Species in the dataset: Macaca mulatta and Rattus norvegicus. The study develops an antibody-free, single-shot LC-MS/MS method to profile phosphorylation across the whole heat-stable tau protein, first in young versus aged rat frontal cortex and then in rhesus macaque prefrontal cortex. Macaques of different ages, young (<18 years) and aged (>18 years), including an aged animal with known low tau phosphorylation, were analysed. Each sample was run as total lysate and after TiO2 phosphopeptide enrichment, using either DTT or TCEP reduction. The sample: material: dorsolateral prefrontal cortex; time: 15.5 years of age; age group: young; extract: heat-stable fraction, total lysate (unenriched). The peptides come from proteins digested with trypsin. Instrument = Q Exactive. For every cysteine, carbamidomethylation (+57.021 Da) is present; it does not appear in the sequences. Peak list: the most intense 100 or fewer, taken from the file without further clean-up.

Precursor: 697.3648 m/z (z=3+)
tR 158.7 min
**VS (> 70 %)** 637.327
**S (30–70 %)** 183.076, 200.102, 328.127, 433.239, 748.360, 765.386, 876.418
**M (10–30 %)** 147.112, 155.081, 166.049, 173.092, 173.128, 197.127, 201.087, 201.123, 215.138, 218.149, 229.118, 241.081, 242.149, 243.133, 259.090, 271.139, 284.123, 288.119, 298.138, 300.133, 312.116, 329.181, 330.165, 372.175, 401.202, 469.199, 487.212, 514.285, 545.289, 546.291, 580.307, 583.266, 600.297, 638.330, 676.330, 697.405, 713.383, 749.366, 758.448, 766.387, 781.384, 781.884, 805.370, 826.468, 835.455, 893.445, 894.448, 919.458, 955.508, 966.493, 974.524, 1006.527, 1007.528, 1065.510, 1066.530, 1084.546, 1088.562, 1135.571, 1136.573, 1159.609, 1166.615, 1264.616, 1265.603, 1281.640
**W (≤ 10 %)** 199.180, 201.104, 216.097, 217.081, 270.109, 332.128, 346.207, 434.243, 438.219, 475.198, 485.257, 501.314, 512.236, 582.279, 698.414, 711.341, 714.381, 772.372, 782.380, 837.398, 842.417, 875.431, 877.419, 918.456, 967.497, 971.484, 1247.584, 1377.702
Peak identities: y1 at 147.11, y2 at 218.15, y3 at 346.21, y4 at 433.24, y5 at 580.31, y6 at 637.33, y7 at 765.39, y8 at 893.45, y9 at 1006.53, y10 at 1135.57, y11 at 1264.62, y12 at 1377.70, b2 at 200.10, b3 at 271.14, b5 at 487.21, b6 at 600.30, b7 at 713.38, b8 at 826.47, b9 at 955.51, b10 at 1084.55, y2-NH3 at 201.12, y3-NH3 at 329.18, y7-NH3 at 748.36, y8-H2O at 875.43, y8-NH3 at 876.42, y8-H2O^2+ at 438.22, y11-NH3 at 1247.58, b2-NH3 at 183.08, b5-H2O at 469.20, b6-NH3 at 583.27, b10-H2O at 1066.53, int. EI-CO at 215.14, int. SQ at 216.10, int. SE at 217.08, int. EE-H2O at 241.08, int. LQ at 242.15, int. EI at 243.13, int. EE at 259.09, int. ASE-H2O at 270.11, int. ASE at 288.12, int. SEI at 330.17, int. LEE at 372.18, int. ASEI at 401.20, int. LLEE at 485.26, b2 M+1 at 201.10, y4 M+1 at 434.24, y6 M+1 at 638.33, b7 M+1 at 714.38, y7-NH3 M+1 at 749.37, y7 M+1 at 766.39, y8-NH3 M+1 at 877.42, y8 M+1 at 894.45, y9 M+1 at 1007.53, y10 M+1 at 1136.57
Best hit: AQASEILLEELQQGFSQAK, probability 99%
Modifications: none; Share of listed intensity explained: 63%; Backbone bonds with an ion: 16 of 18; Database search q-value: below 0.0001; Neutral mass: 2089.073 Da